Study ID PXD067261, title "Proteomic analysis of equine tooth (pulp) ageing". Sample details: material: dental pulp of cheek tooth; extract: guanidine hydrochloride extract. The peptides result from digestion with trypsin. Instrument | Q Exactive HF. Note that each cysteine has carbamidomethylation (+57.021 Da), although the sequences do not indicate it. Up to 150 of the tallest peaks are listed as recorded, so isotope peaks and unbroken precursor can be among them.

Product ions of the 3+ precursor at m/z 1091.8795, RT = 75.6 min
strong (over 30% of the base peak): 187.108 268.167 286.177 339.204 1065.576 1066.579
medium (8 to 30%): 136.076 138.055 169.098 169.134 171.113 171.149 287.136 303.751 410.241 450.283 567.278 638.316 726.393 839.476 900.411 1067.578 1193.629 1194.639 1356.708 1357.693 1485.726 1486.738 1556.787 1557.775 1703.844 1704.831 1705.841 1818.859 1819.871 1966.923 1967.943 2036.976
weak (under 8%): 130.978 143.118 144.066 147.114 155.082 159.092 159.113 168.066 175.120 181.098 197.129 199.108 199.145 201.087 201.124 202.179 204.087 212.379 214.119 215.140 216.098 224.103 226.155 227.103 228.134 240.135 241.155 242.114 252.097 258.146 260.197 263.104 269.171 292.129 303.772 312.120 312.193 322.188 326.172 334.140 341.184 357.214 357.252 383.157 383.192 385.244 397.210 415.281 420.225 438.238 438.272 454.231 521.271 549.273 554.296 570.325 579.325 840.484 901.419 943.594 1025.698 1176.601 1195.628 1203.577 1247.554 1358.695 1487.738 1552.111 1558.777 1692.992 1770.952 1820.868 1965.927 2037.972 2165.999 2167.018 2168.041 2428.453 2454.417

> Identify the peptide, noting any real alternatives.
#1 VSVVANTPSGPVEAFDFAEYQPELFEKFR (almost certain, 99%)

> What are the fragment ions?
{"136.076": "imm Y", "143.118": "VA-CO internal", "155.082": "GP internal", "159.113": "a2", "169.098": "b2-H2O", "169.134": "PV-CO internal", "171.113": "VA internal", "171.149": "VV-CO internal", "175.120": "y1", "181.098": "TP-H2O internal", "187.108": "b2", "197.129": "PV internal", "199.108": "TP internal", "199.145": "VV internal", "201.087": "EA internal", "216.098": "NT internal", "224.103": "PSG-H2O internal", "227.103": "PE internal", "240.135": "EK-H2O internal", "242.114": "PSG internal", "258.146": "EK internal", "263.104": "FD internal", "268.167": "b3-H2O", "269.171": "b3-H2O M+1", "286.177": "b3", "287.136": "ANT internal", "292.129": "YQ internal", "322.188": "y2", "326.172": "PVE internal", "334.140": "AFD internal", "341.184": "SGPV internal", "357.214": "SVVA internal", "357.252": "a4", "383.192": "GPVE internal", "385.244": "b4", "397.210": "PVEA internal", "438.238": "PSGPV internal", "438.272": "b5-H2O", "450.283": "y3", "567.278": "PSGPVE internal", "570.325": "b6", "579.325": "y4", "726.393": "y5", "839.476": "y6", "840.484": "y6 M+1", "1065.576": "y8", "1066.579": "y8 M+1", "1067.578": "y8 M+2", "1176.601": "y9-NH3", "1193.629": "y9", "1194.639": "y9 M+1", "1356.708": "y10", "1485.726": "y11", "1486.738": "y11 M+1", "1487.738": "y11 M+2", "1556.787": "y12", "1703.844": "y13", "1818.859": "y14", "1819.871": "y14 M+1", "1820.868": "y14 M+2", "1965.927": "y15", "1966.923": "y15 M+1", "1967.943": "y15 M+2", "2036.976": "y16", "2037.972": "y16 M+1", "2165.999": "y17", "2167.018": "y17 M+1"}

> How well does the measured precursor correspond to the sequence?
The calculated m/z comes out at 1091.8749, for an error of +4.2 ppm.